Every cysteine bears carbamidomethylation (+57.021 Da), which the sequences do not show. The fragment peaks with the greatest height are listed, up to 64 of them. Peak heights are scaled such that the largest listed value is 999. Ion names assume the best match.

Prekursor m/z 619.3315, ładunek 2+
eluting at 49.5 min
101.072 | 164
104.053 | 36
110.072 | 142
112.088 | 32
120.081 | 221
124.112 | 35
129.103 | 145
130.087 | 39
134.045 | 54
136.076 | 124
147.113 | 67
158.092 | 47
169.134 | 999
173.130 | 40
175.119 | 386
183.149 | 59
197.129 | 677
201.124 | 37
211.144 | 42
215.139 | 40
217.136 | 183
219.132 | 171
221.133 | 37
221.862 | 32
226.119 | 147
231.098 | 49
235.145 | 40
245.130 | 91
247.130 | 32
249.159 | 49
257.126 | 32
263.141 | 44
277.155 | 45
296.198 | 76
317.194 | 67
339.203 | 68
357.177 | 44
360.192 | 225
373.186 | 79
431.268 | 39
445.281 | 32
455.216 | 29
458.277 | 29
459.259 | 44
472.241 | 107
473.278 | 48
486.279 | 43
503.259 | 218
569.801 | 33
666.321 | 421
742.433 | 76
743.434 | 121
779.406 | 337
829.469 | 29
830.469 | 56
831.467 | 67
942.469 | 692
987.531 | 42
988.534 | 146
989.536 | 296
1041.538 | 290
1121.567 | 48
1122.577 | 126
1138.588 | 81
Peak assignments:
- 112.088: immonium R-NH3
- 136.076: immonium Y
- 158.092: y1-NH3
- 169.134: a2
- 175.119: y1
- 197.129: b2
- 235.145: internal VY-CO
- 249.159: internal YL-CO
- 263.141: internal VY
- 277.155: internal YL
- 296.198: b3
- 317.194: y3
- 360.192: internal PVY
- 431.268: a4
- 459.259: b4
- 473.278: internal PVYL
- 503.259: y5
- 569.801: y10(2+)
- 666.321: y6
- 779.406: y7
- 942.469: y8
- 1041.538: y9
- 1121.567: y10-NH3
- 1138.588: y10
Proposed peptides:
#1 VPVYLYGEAAR: 0.99
Mods: none; Chemical formula: C58H88N14O16; Calculated mass: 1236.6503 Da; Matched intensity: 61%; Species: Homo sapiens; Order taken from the database: G7-E8

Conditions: Origin (species): Homo sapiens. Conditions of this sample: material: liver tissue; method: LC-MS/MS, Q Exactive HF. Frag. method: HCD.